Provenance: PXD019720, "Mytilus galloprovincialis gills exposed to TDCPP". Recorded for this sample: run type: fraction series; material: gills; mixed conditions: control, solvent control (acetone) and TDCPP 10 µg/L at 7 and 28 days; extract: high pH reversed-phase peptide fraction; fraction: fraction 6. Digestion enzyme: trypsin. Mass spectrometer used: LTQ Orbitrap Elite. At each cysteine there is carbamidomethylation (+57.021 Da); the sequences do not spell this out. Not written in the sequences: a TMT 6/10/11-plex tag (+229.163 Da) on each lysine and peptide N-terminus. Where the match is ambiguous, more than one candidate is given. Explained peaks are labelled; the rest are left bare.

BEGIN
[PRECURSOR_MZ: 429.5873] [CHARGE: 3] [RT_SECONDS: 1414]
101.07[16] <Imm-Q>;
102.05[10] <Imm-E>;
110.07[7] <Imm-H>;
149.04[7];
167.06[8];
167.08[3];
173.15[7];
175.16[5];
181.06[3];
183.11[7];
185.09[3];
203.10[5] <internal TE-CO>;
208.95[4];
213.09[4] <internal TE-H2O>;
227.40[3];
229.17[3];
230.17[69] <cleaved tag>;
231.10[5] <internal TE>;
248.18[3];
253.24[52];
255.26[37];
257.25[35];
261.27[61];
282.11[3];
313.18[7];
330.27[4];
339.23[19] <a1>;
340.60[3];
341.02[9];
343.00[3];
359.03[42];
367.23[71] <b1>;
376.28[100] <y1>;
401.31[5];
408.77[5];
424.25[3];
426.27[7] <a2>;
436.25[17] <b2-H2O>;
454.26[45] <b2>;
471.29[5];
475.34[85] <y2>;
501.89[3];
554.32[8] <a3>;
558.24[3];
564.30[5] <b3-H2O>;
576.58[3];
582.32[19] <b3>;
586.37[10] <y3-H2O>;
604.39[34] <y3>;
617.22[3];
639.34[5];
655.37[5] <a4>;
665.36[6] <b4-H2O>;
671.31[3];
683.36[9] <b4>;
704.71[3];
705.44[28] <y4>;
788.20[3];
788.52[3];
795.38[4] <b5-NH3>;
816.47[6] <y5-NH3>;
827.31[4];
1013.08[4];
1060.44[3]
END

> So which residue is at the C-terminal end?
It is lysine (K).

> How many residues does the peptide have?
7 amino acid residues.

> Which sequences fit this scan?
HSQTEVK (confidence 99%)

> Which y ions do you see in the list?
y1, y2, y3 and y4.

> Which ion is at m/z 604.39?
mz=604.39; ion=y3; description=the last 3 residues (EVK), charge 1+

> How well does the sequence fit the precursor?
The theoretical m/z is 429.5871, which gives an error of +0.4 ppm.